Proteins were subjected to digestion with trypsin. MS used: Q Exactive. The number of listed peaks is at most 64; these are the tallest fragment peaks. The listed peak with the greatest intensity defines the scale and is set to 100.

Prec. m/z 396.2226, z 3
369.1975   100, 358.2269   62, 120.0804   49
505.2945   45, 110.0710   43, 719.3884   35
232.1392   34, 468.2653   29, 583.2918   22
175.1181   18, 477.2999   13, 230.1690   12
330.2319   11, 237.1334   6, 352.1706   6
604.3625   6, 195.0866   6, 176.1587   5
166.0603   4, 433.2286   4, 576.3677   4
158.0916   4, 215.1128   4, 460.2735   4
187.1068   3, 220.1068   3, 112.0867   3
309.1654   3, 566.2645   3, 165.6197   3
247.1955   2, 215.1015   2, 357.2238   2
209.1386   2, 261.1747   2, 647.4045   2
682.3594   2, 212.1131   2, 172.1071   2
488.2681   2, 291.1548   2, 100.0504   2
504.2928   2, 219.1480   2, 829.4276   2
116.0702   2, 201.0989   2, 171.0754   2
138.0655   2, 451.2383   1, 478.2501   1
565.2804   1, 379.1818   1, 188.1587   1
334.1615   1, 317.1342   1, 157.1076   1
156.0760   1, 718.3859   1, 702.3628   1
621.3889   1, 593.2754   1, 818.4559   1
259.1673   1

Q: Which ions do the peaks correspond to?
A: {"110.07": "imm. H", "112.09": "imm. R-17", "120.08": "imm. F", "157.11": "y1-18", "158.09": "y1-17", "175.12": "y1", "187.11": "internal VD-28", "195.09": "internal HG", "209.14": "internal VH-28", "215.10": "internal VD", "215.11": "y2-17", "230.17": "whole tag", "232.14": "y2", "237.13": "internal VH", "330.23": "a1", "352.17": "y3-17", "358.23": "b1", "369.20": "y3", "451.24": "y4-17", "468.27": "y4", "477.30": "a2", "488.27": "b2-17", "505.29": "b2", "565.28": "y5-18", "566.26": "y5-17", "576.37": "a3", "583.29": "y5", "604.36": "b3", "682.36": "y6", "702.36": "b4-17", "719.39": "b4", "818.46": "b5", "829.43": "y7"}

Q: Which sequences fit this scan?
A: [TMT6plex]-QFVDVHGR
Conf.: secure, 99%
Runners-up: none found

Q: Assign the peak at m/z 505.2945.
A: At m/z 505.2945: b2, corresponding to the first 2 residues (QF), charge 1+.

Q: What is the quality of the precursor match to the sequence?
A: The calculated m/z comes out at 396.2225, for an error of +0.2 ppm.

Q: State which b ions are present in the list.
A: b1, b2, b3, b4 and b5.

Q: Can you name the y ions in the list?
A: y1, y2, y3, y4, y5, y6 and y7.